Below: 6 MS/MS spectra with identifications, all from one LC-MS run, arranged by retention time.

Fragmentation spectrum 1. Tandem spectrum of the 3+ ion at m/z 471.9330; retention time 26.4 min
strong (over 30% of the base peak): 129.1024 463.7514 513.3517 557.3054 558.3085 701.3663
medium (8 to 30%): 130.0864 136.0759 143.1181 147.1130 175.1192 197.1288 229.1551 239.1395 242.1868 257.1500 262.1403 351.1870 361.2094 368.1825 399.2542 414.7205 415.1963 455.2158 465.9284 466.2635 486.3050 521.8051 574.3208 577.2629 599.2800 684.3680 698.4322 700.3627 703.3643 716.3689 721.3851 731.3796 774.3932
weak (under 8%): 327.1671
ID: QGSVSSAVGQPLKR (prob. 0.90)
Calculated monoisotopic mass: 1412.7736 Da; Intensity explained: 17%; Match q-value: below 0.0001; Residues whose order the peaks leave open: Q1-V4, S5-A7, G9-Q10, P11-K13
Labelled peaks: y4 513.3517; y6 698.4322; y10^2+ 521.8051; y1 175.1192; b7-H2O 599.2800; precursor-H2O^3+ isotope 466.2635; y7^2+ 399.2542; precursor-H2O^3+ 465.9284

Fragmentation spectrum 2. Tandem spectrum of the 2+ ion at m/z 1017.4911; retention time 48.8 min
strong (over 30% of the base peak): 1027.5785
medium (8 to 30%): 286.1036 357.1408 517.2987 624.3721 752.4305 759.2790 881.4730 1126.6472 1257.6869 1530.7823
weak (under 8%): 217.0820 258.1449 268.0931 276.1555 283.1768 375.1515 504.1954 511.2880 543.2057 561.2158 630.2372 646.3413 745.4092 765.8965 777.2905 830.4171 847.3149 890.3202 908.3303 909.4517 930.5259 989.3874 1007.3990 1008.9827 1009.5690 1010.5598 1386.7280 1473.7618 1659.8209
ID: DTSAEGSEMVPGKVELQEK (prob. 0.99)
Calculated monoisotopic mass: 2032.9623 Da; Intensity explained: 92%; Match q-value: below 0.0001; Protein: Regulator of chromosome condensation (Rcc1, A0A9J7JUE9); Residues whose order the peaks leave open: D1-T2, S3-A4, G12-K13, L16-Q17, E18-K19
Labelled peaks: y9 1027.5785; y10 1126.6472; y14 1530.7823; y11 1257.6869; b3-H2O 286.1036; b4-H2O 357.1408; b8-H2O 759.2790; internal PGKVEL 624.3721; y4 517.2987; b9 908.3303; b8 777.2905; y12 1386.7280; y5 646.3413; b10 1007.3990; b9-H2O 890.3202; y6 745.4092; y13 1473.7618; y8 930.5259; b10-H2O 989.3874; y9-H2O 1009.5690; y14^2+ 765.8965; b5 504.1954; precursor-NH3^2+ 1008.9827; b2 217.0820; b6 561.2158; b6-H2O 543.2057; y15 1659.8209; b4 375.1515; y2 276.1555; internal PGK 283.1768; internal PGKVE 511.2880; y17^2+ 909.4517; y9-NH3 1010.5598; b7-H2O 630.2372; y15^2+ 830.4171; y2-H2O 258.1449

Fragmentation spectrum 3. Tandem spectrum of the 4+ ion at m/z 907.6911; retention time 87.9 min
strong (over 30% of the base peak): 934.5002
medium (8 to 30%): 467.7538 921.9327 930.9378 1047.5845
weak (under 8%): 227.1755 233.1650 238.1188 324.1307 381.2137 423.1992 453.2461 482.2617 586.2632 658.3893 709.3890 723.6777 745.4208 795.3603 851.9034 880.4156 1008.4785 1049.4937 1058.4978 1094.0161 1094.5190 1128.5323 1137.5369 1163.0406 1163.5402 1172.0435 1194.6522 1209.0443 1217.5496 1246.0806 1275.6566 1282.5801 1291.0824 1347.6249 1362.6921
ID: EGHVYGFGLSNYHQLGTPGTASC[Carbamidomethyl]FIPQNLTSFK (prob. 0.99)
Calculated monoisotopic mass: 3626.7253 Da; Intensity explained: 82%; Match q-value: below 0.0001; Protein: Regulator of chromosome condensation (Rcc1, A0A9J7JUE9); Residues whose order the peaks leave open: E1-H3, G6-Q14, P18-T20, P26-Q27, N28-L29, S31-K33
Labelled peaks: y8 934.5002; y8^2+ 467.7538; b17^2+ 930.9378; b17-H2O^2+ 921.9327; y9 1047.5845; y10 1194.6522; b29^3+ 1049.4937; b4 423.1992; b21^2+ isotope 1094.5190; y6 709.3890; b3 324.1307; b24^2+ 1291.0824; b23-NH3^2+ 1209.0443; b22-H2O^2+ 1128.5323; y4 482.2617; b15^2+ 851.9034; b5 586.2632; b23^2+ 1217.5496; b16^2+ 880.4156; b20^2+ 1058.4978; b14^2+ 795.3603; b25^2+ 1347.6249; b21^2+ 1094.0161; b24-NH3^2+ 1282.5801; internal IPQN 453.2461; y3 381.2137; b22^2+ 1137.5369

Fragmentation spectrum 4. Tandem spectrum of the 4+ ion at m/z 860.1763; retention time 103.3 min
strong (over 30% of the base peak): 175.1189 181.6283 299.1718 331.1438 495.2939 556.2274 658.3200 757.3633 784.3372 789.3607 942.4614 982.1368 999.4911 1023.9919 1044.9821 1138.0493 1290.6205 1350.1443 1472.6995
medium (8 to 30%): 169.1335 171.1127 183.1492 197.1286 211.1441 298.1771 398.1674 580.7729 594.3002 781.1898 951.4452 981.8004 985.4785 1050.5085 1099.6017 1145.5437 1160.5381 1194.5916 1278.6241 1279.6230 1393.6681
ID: GLQPVPDDEVIDLYGGTQHIPLYQMSGFYGK (prob. 0.90)
Calculated monoisotopic mass: 3436.6649 Da; Intensity explained: 46%; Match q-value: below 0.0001; Protein: 5'-nucleotidase domain containing 2 (Nt5dc2, A0A8C2QP27); Residues whose order the peaks leave open: G1-L2, P4-V5, P6-E9, G15-I20, P21-Q24, S26-K31
Labelled peaks: y11 1290.6205; y17^2+ 942.4614; y20^2+ 1138.0493; y26^3+ isotope 982.1368; y18^2+ 1023.9919; b3 299.1718; y7 789.3607; b5 495.2939; y6 658.3200; internal PDDEV 556.2274; y21^2+ 1194.5916; b10 1050.5085; b2 171.1127; b12 isotope 1279.6230; b9 951.4452; y26^3+ 981.8004; b12 1278.6241

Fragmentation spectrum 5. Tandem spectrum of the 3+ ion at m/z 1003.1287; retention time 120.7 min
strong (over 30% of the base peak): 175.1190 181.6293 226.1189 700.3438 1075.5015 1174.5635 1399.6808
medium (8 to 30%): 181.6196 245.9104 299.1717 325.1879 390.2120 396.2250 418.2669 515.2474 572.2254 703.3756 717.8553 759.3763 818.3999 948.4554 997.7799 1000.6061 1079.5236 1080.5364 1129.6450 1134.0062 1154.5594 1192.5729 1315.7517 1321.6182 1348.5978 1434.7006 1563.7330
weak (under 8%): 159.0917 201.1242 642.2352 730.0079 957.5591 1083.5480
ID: NAISEMISWMNAMEPQVAGEDAELSQR (prob. 0.90)
Calculated monoisotopic mass: 3006.3521 Da; Intensity explained: 58%; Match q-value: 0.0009; Residues whose order the peaks leave open: N1-I3, S4-E5, M6-I7, S8-A12, M13-E14, P15-Q16, A18-E20, A22-L24, S25-Q26
Labelled peaks: y1 175.1190; y13 1399.6808; y10 1075.5015; y11 1174.5635; internal PQ 226.1189; y13^2+ 700.3438; b3 299.1717; y3 390.2120; y6 703.3756; internal PQV 325.1879; y7 818.3999; internal PQVA 396.2250; b7 759.3763; b5 515.2474; b12 1348.5978; immonium W 159.0917; internal IS 201.1242

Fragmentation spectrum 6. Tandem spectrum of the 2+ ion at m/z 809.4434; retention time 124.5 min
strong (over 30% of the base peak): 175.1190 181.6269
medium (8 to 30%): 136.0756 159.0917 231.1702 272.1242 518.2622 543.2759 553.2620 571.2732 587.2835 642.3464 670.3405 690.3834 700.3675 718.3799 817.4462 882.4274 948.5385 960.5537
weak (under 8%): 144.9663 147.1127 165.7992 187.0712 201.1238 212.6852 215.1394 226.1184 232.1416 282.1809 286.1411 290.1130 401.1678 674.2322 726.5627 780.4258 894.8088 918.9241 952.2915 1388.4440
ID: DGVEGLVPVGYTSLVL (prob. 0.90)
Calculated monoisotopic mass: 1616.8661 Da; Intensity explained: 33%; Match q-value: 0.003; Protein: RUN and SH3 domain containing 1 (Rusc1, A0A8C2LMR7); Residues whose order the peaks leave open: D1-V3, G5-L6, P8-L14, V15-L16
Labelled peaks: b6 571.2732; y9 948.5385; b7 670.3405; y2 231.1702; immonium Y 136.0756; internal PVGYT 518.2622; b3 272.1242; a6 543.2759; a7 642.3464; b6-H2O 553.2620; b4 401.1678; internal GVE 286.1411

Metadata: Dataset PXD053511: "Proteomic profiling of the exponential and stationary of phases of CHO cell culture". Taxonomy: Cricetulus griseus. Proteins were cut into peptides with trypsin. Spectra were acquired by HCD fragmentation; the instrument was Orbitrap Eclipse.